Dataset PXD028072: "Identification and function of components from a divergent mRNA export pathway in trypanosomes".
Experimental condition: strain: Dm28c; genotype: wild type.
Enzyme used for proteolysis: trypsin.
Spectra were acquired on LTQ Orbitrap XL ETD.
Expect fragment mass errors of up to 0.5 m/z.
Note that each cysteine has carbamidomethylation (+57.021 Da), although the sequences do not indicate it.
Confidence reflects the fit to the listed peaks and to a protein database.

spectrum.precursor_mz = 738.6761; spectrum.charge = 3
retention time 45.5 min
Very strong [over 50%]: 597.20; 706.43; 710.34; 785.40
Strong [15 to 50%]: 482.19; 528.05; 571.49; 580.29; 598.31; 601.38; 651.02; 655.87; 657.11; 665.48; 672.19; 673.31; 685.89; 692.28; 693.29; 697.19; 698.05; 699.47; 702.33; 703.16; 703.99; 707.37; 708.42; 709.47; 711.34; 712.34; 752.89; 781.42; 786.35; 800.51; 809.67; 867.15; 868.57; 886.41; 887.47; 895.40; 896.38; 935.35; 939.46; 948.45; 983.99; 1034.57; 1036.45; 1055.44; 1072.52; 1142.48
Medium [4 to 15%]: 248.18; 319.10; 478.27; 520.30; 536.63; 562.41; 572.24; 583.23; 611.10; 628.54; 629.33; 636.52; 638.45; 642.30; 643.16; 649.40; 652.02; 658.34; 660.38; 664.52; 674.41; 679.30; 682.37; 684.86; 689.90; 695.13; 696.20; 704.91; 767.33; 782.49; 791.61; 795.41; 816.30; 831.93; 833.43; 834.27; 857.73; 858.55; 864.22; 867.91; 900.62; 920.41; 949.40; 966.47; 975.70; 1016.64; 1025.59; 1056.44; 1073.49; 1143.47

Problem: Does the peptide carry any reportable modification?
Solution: Nope.

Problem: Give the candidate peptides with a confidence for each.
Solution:
1. AAHSSFALTGESCNAIDYATK (secure)

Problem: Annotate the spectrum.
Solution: 248.18 y2+, 319.10 y3+, 482.19 y4+, 580.29 b12++ or y5-NH3+, 583.23 b6-H2O+, 597.20 y5+, 598.31 y5+ isotope, 636.52 y11++, 660.38 b13++, 672.19 b7+, 692.28 y6-H2O+, 706.43 y13-H2O++, 710.34 y6+, 752.89 b15++, 767.33 b8-H2O+, 781.42 y7+, 782.49 y7+ isotope, 785.40 b8+, 786.35 b8+ isotope, 809.67 b16++, 886.41 b9+, 887.47 b9+ isotope, 895.40 y8+, 896.38 y8+ isotope, 948.45 b18++, 983.99 b19++, 1034.57 b20++, 1036.45 y19++, 1055.44 y9+, 1056.44 y9+ isotope, 1072.52 b11+, 1073.49 b11+ isotope, 1142.48 y10+, 1143.47 y10+ isotope

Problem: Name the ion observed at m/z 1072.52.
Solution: For m/z 1072.52, the assignment is b11+: the first 11 residues (AAHSSFALTGE), charge 1+.

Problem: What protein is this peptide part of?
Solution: Acetylornithine deacetylase (TCDM_10814, V5B6I6), residues 280 to 300.

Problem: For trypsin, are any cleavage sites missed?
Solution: No missed cleavages.